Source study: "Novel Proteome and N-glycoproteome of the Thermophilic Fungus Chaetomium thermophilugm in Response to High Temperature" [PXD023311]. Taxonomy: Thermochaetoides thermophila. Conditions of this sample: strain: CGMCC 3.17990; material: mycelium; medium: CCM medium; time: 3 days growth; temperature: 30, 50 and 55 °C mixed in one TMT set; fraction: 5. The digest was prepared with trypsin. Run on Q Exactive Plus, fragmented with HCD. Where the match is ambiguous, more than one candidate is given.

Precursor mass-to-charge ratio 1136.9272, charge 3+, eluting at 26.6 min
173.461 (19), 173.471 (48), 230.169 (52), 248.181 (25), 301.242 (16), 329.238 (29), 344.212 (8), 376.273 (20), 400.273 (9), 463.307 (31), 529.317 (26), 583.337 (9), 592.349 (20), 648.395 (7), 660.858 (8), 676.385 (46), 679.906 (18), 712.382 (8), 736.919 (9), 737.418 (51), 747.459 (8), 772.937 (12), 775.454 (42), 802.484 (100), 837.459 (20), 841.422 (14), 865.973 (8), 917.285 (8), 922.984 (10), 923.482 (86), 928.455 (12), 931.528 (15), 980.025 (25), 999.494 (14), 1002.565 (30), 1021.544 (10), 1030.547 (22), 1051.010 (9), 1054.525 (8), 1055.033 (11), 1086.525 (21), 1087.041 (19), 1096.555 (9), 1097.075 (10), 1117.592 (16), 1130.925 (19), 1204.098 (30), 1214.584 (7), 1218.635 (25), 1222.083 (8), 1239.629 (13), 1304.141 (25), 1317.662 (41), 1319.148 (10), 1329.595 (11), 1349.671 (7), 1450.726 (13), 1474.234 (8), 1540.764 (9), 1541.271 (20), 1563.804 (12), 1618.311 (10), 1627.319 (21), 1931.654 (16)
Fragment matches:
mz,ion
230.169,tag ion
301.242,a(1)
329.238,b(1)
344.212,y(4)-H2O++
376.273,y(1)
400.273,b(2)
463.307,y(2)
529.317,b(3)
592.349,y(3)
648.395,a(4)
676.385,b(4)
679.906,b(8)++
737.418,b(9)++
747.459,a(5)
772.937,b(10)++
775.454,b(5)
802.484,y(5)
837.459,b(11)++
865.973,b(12)++
923.482,b(13)++
931.528,y(6)
980.025,b(14)++
1002.565,y(7)
1021.544,b(15)-H2O++
1030.547,b(15)++
1117.592,y(8)
1130.925,parent-H2O+++
1204.098,b(18)++
1218.635,y(9)
1239.629,b(19)++
1304.141,b(20)++
1317.662,y(20)++
1349.671,y(10)
1450.726,y(11)
1540.764,y(24)++
1541.271,y(24)++ M+1
1563.804,y(12)
Peptide call: [TMT6plex]-VAEFVPEK[TMT6plex]DAEGDITMTDAEPIESK[TMT6plex]
ID confidence: confident
Error: -0.8 ppm
Share of listed intensity explained: 72%
Bond coverage: 21 of 24
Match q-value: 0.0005
Protein: FCP1 homology domain-containing protein (CTHT_0056880, G0SCE0)
Organism: Chaetomium thermophilum
Residues whose order the peaks leave open: P6-K8, P21-I22